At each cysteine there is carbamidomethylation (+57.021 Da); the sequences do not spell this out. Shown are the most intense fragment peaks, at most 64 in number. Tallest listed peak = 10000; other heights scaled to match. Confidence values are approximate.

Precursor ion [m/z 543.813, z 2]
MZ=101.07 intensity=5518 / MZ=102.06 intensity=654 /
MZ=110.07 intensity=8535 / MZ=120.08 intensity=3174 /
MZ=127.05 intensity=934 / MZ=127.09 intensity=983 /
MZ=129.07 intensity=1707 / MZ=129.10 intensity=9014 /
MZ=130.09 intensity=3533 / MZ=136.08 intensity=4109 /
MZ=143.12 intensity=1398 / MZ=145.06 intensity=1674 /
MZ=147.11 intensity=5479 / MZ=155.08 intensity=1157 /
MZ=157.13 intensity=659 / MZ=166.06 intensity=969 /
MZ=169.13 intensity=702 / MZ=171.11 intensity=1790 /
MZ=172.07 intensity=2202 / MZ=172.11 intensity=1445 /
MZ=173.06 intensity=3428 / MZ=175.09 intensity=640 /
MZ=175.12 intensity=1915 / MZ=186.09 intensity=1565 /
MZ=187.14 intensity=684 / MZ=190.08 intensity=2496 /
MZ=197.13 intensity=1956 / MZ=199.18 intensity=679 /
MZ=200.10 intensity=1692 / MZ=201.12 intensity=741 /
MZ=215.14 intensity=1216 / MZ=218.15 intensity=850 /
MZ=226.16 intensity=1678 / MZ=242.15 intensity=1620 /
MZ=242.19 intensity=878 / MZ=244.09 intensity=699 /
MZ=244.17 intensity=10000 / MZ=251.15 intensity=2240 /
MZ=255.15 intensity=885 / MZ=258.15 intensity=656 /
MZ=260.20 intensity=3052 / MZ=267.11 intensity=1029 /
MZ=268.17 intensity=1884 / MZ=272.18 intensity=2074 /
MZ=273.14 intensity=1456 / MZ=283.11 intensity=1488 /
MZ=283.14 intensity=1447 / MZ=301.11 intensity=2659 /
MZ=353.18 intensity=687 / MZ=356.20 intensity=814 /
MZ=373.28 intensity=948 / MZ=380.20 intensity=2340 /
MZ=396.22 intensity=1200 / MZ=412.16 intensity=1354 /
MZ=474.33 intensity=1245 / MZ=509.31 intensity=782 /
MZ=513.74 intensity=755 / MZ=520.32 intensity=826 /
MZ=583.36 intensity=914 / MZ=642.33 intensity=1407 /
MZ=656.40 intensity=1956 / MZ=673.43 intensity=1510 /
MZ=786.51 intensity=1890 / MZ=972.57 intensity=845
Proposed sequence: DGQLQATILK, confident
Modifications: none
Chemical formula: C47H83N13O16
Monoisotopic mass: 1085.6081 Da
Intensity explained: 35%
Bonds covered: 7 of 9
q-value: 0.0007
Organism: Neurospora crassa
Measured neutral mass: 1085.611 Da
Interpreted peaks:
MZ=101.07 intensity=5518 assignment=imm. Q / MZ=102.06 intensity=654 assignment=none /
MZ=110.07 intensity=8535 assignment=none / MZ=120.08 intensity=3174 assignment=none /
MZ=127.05 intensity=934 assignment=none / MZ=127.09 intensity=983 assignment=none /
MZ=129.07 intensity=1707 assignment=none / MZ=129.10 intensity=9014 assignment=y1-H2O /
MZ=130.09 intensity=3533 assignment=y1-NH3 / MZ=136.08 intensity=4109 assignment=none /
MZ=143.12 intensity=1398 assignment=none / MZ=145.06 intensity=1674 assignment=a2 /
MZ=147.11 intensity=5479 assignment=y1 / MZ=155.08 intensity=1157 assignment=none /
MZ=157.13 intensity=659 assignment=none / MZ=166.06 intensity=969 assignment=none /
MZ=169.13 intensity=702 assignment=none / MZ=171.11 intensity=1790 assignment=none /
MZ=172.07 intensity=2202 assignment=none / MZ=172.11 intensity=1445 assignment=none /
MZ=173.06 intensity=3428 assignment=b2 / MZ=175.09 intensity=640 assignment=none /
MZ=175.12 intensity=1915 assignment=none / MZ=186.09 intensity=1565 assignment=none /
MZ=187.14 intensity=684 assignment=none / MZ=190.08 intensity=2496 assignment=none /
MZ=197.13 intensity=1956 assignment=none / MZ=199.18 intensity=679 assignment=none /
MZ=200.10 intensity=1692 assignment=none / MZ=201.12 intensity=741 assignment=none /
MZ=215.14 intensity=1216 assignment=none / MZ=218.15 intensity=850 assignment=none /
MZ=226.16 intensity=1678 assignment=none / MZ=242.15 intensity=1620 assignment=none /
MZ=242.19 intensity=878 assignment=y2-H2O / MZ=244.09 intensity=699 assignment=none /
MZ=244.17 intensity=10000 assignment=none / MZ=251.15 intensity=2240 assignment=none /
MZ=255.15 intensity=885 assignment=none / MZ=258.15 intensity=656 assignment=none /
MZ=260.20 intensity=3052 assignment=y2 / MZ=267.11 intensity=1029 assignment=none /
MZ=268.17 intensity=1884 assignment=none / MZ=272.18 intensity=2074 assignment=none /
MZ=273.14 intensity=1456 assignment=none / MZ=283.11 intensity=1488 assignment=b3-H2O /
MZ=283.14 intensity=1447 assignment=none / MZ=301.11 intensity=2659 assignment=b3 /
MZ=353.18 intensity=687 assignment=none / MZ=356.20 intensity=814 assignment=none /
MZ=373.28 intensity=948 assignment=y3 / MZ=380.20 intensity=2340 assignment=none /
MZ=396.22 intensity=1200 assignment=none / MZ=412.16 intensity=1354 assignment=none /
MZ=474.33 intensity=1245 assignment=y4 / MZ=509.31 intensity=782 assignment=none /
MZ=513.74 intensity=755 assignment=none / MZ=520.32 intensity=826 assignment=none /
MZ=583.36 intensity=914 assignment=none / MZ=642.33 intensity=1407 assignment=none /
MZ=656.40 intensity=1956 assignment=y6-NH3 / MZ=673.43 intensity=1510 assignment=y6 /
MZ=786.51 intensity=1890 assignment=y7 / MZ=972.57 intensity=845 assignment=none

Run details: The sample is from Neurospora crassa. Conditions of this sample: strain: FGSC 2489; genotype: wild type; medium: Vogel's salts, pre-grown on 2% sucrose; treatment: cellobiose; dose: 0.5%; time: 2 minute. The digesting enzyme was trypsin. Measured on Q Exactive.